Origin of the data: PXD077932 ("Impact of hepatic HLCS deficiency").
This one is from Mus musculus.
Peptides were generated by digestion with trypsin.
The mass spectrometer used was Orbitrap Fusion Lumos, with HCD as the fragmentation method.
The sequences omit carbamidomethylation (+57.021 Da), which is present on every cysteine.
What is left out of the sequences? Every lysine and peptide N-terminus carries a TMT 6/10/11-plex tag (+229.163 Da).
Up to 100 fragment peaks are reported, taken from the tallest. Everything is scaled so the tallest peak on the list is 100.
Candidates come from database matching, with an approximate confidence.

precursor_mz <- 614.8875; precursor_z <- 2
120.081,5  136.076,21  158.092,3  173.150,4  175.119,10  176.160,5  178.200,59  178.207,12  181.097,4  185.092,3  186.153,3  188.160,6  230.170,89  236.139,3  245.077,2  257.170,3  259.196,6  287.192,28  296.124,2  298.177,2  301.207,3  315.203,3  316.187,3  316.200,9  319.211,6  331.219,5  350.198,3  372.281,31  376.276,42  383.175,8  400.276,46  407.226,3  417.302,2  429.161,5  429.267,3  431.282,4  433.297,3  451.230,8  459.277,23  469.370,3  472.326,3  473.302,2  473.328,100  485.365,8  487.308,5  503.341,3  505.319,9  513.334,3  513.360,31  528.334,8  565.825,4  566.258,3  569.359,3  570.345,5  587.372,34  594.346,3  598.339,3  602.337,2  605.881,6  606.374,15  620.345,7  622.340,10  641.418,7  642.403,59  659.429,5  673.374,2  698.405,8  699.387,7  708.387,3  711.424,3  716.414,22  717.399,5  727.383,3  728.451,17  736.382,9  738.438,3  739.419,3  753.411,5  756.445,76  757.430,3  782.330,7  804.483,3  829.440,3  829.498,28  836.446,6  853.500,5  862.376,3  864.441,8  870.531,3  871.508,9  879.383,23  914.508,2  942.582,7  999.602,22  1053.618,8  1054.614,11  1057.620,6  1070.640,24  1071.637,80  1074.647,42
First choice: GILENPK
Reliability: very high
Mass error: +1.0 ppm | Explained intensity: 53% | Bond coverage: 6 of 6 | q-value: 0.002 | Protein: Argininosuccinate synthase (Ass1, P16460) | Species: Mus musculus | Precursor neutral mass: 1227.760 Da | Specificity: one end was not made by the enzyme
Fragment ions:
| m/z | ion |
|---|---|
| 376.276 | y1 |
| 473.328 | y2 |
| 587.372 | y3 |
| 716.414 | y4 |
| 829.498 | y5 |
| 942.582 | y6 |
| 287.192 | b1 |
| 400.276 | b2 |
| 513.360 | b3 |
| 642.403 | b4 |
| 756.445 | b5 |
| 853.500 | b6 |
| 569.359 | y3-18 |
| 570.345 | y3-17 |
| 698.405 | y4-18 |
| 699.387 | y4-17 |
| 350.198 | y4-17(2+) |
| 738.438 | b5-18 |
| 739.419 | b5-17 |
| 259.196 | a1 |
| 372.281 | a2 |
| 485.365 | a3 |
| 728.451 | a5 |
| 605.881 | precursor-18(2+) |
| 606.374 | precursor-17(2+) |
| 230.170 | whole tag |